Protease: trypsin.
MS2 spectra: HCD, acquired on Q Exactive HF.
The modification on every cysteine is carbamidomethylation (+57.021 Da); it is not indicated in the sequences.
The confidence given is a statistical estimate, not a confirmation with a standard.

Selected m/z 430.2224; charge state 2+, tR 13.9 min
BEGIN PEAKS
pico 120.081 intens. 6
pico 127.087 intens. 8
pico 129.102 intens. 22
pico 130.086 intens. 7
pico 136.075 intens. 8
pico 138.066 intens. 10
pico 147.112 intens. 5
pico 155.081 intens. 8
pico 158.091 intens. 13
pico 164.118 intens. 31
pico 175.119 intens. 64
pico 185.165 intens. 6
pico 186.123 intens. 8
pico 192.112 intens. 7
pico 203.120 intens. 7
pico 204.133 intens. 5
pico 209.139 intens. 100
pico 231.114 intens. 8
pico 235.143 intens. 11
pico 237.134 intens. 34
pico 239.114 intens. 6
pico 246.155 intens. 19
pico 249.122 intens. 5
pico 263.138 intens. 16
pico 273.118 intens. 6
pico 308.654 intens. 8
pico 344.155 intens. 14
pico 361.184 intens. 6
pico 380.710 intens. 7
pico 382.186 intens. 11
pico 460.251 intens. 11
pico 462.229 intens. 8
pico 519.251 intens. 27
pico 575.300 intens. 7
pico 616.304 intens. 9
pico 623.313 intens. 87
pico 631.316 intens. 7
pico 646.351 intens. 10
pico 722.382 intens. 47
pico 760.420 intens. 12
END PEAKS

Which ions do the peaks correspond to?
imm Y: 136.075
y1-NH3+: 158.091
y1+: 175.119
a2+: 209.139
internal VY-CO: 235.143
b2+: 237.134
internal VY: 263.138
y2-NH3+: 273.118
y3-NH3+: 344.155
y3+: 361.184
b3-H2O+: 382.186
y4+: 460.251
y5+: 623.313
y6+: 722.382

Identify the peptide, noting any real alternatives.
HVYVADR
Confidence in the match: almost certain

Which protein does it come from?
Pleckstrin homology domain containing, family A member 5 (Plekha5, E9Q6H8), residues 594 to 600.

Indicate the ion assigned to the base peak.
What appears at m/z 209.139 is a2+, namely the first 2 residues (HV), charge 1+, minus CO.

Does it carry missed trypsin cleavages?
None present.

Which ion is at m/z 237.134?
m/z 237.134, ion b2+, the first 2 residues (HV), charge 1+.